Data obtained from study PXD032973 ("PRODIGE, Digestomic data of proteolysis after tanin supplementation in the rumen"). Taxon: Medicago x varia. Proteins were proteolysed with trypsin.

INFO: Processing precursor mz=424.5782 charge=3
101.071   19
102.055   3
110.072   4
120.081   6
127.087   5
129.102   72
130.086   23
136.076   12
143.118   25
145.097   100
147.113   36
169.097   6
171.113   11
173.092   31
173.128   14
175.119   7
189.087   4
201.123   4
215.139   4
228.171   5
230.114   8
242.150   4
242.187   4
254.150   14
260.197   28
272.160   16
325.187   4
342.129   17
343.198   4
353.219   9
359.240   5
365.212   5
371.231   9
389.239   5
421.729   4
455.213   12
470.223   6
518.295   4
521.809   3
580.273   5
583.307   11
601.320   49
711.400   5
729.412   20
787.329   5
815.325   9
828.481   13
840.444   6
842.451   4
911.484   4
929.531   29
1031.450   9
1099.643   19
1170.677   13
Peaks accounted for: 101.07 [a2] | 129.10 [y1-18] | 130.09 [y1-17] | 147.11 [y1] | 242.15 [b3] | 254.15 [int(GIT-18)] | 272.16 [int(GIT)] | 325.19 [b4-18] | 343.20 [b4] | 365.21 [y6^2+] | 711.40 [y6-18] | 729.41 [y6] | 828.48 [y7] | 929.53 [y8]
Possible sequences:
1) AGITTVD[Carbamidomethyl]VLTPK	very weak
Observed mass: 1270.713 Da